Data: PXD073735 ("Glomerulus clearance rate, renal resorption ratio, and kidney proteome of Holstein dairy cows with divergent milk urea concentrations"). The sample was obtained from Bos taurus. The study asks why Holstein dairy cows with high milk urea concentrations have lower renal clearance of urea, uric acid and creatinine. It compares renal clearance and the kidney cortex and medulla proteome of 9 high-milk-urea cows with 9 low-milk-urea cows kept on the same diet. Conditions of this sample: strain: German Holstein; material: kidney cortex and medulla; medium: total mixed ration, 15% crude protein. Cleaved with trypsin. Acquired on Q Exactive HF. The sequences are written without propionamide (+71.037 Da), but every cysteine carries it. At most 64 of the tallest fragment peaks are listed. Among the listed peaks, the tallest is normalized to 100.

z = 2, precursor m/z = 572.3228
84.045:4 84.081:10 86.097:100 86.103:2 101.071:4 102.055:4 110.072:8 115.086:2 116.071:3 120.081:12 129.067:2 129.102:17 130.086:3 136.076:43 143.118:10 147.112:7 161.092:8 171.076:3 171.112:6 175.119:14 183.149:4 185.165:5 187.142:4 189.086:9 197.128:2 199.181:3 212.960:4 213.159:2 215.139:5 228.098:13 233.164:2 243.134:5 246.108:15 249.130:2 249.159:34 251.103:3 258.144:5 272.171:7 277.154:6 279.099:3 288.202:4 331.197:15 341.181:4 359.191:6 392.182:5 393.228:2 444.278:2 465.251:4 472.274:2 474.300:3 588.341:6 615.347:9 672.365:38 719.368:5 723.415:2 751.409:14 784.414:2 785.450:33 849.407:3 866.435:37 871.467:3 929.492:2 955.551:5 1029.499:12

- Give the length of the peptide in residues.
  11 amino acid residues.

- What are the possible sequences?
  TSGILGPETLR - 99%

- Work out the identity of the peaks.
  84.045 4 immonium E-H2O
84.081 10 unassigned
86.097 100 immonium L/I
86.103 2 unassigned
101.071 4 unassigned
102.055 4 immonium E
110.072 8 unassigned
115.086 2 unassigned
116.071 3 unassigned
120.081 12 unassigned
129.067 2 unassigned
129.102 17 unassigned
130.086 3 unassigned
136.076 43 unassigned
143.118 10 int(GI-CO)
147.112 7 unassigned
161.092 8 a2
171.076 3 b2-H2O
171.112 6 int(GI)
175.119 14 y1
183.149 4 unassigned
185.165 5 unassigned
187.142 4 int(TL-CO)
189.086 9 b2
197.128 2 int(TL-H2O)
199.181 3 unassigned
212.960 4 unassigned
213.159 2 unassigned
215.139 5 int(TL)
228.098 13 b3-H2O
233.164 2 unassigned
243.134 5 unassigned
246.108 15 b3
249.130 2 unassigned
249.159 34 unassigned
251.103 3 unassigned
258.144 5 int(SGI)
272.171 7 unassigned
277.154 6 unassigned
279.099 3 unassigned
288.202 4 y2
331.197 15 a4
341.181 4 b4-H2O
359.191 6 b4
392.182 5 unassigned
393.228 2 y7++
444.278 2 a5
465.251 4 unassigned
472.274 2 b5
474.300 3 unassigned
588.341 6 unassigned
615.347 9 y5
672.365 38 y6
719.368 5 unassigned
723.415 2 unassigned
751.409 14 unassigned
784.414 2 unassigned
785.450 33 y7
849.407 3 unassigned
866.435 37 unassigned
871.467 3 unassigned
929.492 2 unassigned
955.551 5 y9
1029.499 12 unassigned